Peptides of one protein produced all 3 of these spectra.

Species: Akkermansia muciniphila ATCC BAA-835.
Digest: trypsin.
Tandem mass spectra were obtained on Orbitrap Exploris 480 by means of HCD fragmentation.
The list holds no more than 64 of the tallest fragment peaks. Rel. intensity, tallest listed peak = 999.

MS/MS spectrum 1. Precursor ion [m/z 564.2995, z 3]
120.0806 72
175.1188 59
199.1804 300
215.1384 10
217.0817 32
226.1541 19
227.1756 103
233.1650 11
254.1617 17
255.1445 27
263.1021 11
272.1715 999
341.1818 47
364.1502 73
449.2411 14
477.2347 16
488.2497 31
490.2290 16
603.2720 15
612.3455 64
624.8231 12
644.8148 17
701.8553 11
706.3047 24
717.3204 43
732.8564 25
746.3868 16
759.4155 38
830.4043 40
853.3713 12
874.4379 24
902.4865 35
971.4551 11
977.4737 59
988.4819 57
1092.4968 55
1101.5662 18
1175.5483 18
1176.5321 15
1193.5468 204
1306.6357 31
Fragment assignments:
y1+ +R	175.1188
y2+ +P	272.1715
y5+ +PKD	612.3455
y6+ +F	759.4155
y7+ +D	874.4379
y8+ +N	988.4819
y9+ +I	1101.5662
y10++ +F	624.8231
y12++ +TD	732.8564
b2+ +LL	227.1756
y2-H2O+	254.1617
y2-NH3+	255.1445
y8-NH3+	971.4551
b12-NH3++	701.8553
a2+	199.1804
internal LT	215.1384
internal TD	217.0817
internal PK	226.1541
internal DF	263.1021
internal PKD	341.1818
internal TDF	364.1502
internal LTDF	477.2347
internal DFPK	488.2497
internal DFIN	490.2290
imm(F)	120.0806
First choice: LLTDFINDFPKDPR (confidence 0.99)

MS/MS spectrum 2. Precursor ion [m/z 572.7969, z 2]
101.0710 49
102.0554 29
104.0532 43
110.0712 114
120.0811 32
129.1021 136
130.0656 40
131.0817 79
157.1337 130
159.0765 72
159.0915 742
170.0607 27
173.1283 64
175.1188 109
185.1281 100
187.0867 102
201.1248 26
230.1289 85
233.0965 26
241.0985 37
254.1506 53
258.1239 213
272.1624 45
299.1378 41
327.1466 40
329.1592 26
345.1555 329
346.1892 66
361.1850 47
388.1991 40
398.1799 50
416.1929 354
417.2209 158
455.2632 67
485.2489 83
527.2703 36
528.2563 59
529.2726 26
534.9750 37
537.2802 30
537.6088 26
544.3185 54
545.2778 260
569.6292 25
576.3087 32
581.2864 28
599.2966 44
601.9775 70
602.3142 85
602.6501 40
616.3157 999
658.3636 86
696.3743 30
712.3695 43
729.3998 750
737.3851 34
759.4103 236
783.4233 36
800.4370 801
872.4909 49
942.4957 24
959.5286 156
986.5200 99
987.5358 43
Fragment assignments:
y1+ +R	175.1188
y4+ +AGN	417.2209
y5+ +Q	545.2778
y6+ +A	616.3157
y7+ +I	729.3998
y8+ +A	800.4370
y9+ +W	986.5200
b2+ +SA	159.0765
b3+ +W	345.1555
b4+ +A	416.1929
b5+ +I	529.2726
y3-NH3+	329.1592
y5-NH3+	528.2563
y7-NH3+	712.3695
y9-NH3++	485.2489
b3-H2O+	327.1466
b4-H2O+	398.1799
a2+	131.0817
a4+	388.1991
internal AW-CO	230.1289
internal AW	258.1239
imm(Q)	101.0710
imm(W)	159.0915
First choice: SAWAIAQAGNR (confidence 0.99)
Likely interfering peptide: ALSITNGAQLR/2 at m/z 572.33, with b2+ 185.1281, b3+ 272.1624, y5+ 544.3185, y6+ 658.3636, y7+ 759.4103, y8+ 872.4909, y9+ 959.5286

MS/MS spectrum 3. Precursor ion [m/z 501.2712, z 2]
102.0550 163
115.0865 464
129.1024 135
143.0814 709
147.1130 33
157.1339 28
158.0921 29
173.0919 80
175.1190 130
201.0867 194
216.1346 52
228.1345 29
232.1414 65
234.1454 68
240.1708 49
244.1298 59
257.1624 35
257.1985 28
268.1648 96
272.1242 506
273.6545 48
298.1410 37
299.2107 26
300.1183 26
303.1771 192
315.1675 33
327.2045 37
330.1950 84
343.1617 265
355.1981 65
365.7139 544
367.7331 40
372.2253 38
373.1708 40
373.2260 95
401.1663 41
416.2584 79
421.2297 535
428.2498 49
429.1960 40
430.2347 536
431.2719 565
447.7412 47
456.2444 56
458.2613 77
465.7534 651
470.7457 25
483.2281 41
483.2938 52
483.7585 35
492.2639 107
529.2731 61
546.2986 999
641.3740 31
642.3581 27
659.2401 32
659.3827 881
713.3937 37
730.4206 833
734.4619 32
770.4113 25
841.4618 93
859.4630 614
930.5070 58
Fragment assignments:
y1+ +R	175.1190
y2+ +G	232.1414
y3+ +A	303.1771
y4+ +K	431.2719
y5+ +D	546.2986
y5++	273.6545
y6+ +L	659.3827
y6++	330.1950
y7+ +A	730.4206
y7++	365.7139
y8+ +E	859.4630
y8++	430.2347
y9+ +A	930.5070
y9++	465.7534
b2+ +AA	143.0814
b3+ +E	272.1242
b4+ +A	343.1617
b5+ +L	456.2444
b8+ +DKA	770.4113
y1-NH3+	158.0921
y5-NH3+	529.2731
y6-H2O+	641.3740
y6-NH3+	642.3581
y7-NH3+	713.3937
y8-H2O++	421.2297
a2+	115.0865
a3+	244.1298
a4+	315.1675
a5+	428.2498
prec-H2O++	492.2639
internal AE-CO	173.0919
internal AE	201.0867
internal KAG	257.1624
internal EALD	429.1960
imm(E)	102.0550
First choice: AAEALDKAGR (confidence 0.99)

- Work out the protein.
  Tetratricopeptide TPR_2 repeat protein (Amuc_1240, B2URI0).

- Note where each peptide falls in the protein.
  SAWAIAQAGNR (419-429), LLTDFINDFPKDPR (435-448), AAEALDKAGR (756-765).

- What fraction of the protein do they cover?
  4% (35 of 795 residues).